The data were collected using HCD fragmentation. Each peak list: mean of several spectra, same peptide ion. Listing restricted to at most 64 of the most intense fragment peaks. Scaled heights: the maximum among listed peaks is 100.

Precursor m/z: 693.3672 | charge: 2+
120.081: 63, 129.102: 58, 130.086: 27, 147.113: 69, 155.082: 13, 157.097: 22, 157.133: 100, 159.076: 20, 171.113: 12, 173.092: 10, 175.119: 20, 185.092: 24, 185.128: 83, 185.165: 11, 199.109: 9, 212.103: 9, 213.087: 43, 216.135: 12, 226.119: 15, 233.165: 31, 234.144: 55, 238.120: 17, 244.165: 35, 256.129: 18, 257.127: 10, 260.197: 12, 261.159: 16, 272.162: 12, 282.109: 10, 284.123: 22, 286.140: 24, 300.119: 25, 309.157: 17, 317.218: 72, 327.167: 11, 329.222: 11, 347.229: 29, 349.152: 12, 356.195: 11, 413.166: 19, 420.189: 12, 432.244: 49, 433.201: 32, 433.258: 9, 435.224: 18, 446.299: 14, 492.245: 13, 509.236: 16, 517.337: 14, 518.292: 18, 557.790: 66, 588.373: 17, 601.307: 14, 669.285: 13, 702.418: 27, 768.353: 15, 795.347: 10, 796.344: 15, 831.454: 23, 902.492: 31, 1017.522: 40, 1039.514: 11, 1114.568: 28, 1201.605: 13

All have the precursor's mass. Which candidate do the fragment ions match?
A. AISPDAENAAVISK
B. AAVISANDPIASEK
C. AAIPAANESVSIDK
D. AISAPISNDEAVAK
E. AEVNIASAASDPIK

The answer is AISPDAENAAVISK, option A. b and y ions that find a matching peak: 17 for A, 1 for B, 1 for C, 8 for D and 2 for E.

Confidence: firm, 99%
Fragment assignments: [(129.102, "y1-H2O"), (130.086, "y1-NH3"), (147.113, "y1"), (157.097, "internal SP-CO"), (157.133, "a2"), (171.113, "internal AV"), (185.092, "internal SP"), (185.128, "b2"), (213.087, "internal PD"), (216.135, "y2-H2O"), (234.144, "y2"), (244.165, "a3"), (257.127, "internal NAA"), (272.162, "b3"), (282.109, "internal SPD-H2O"), (284.123, "internal PDA"), (300.119, "internal SPD"), (329.222, "y3-H2O"), (347.229, "y3"), (356.195, "internal NAAV"), (413.166, "internal PDAE"), (446.299, "y4"), (517.337, "y5"), (557.790, "y11²⁺"), (588.373, "y6"), (601.307, "y12²⁺"), (702.418, "y7"), (831.454, "y8"), (902.492, "y9"), (1017.522, "y10"), (1039.514, "b11"), (1114.568, "y11"), (1201.605, "y12")]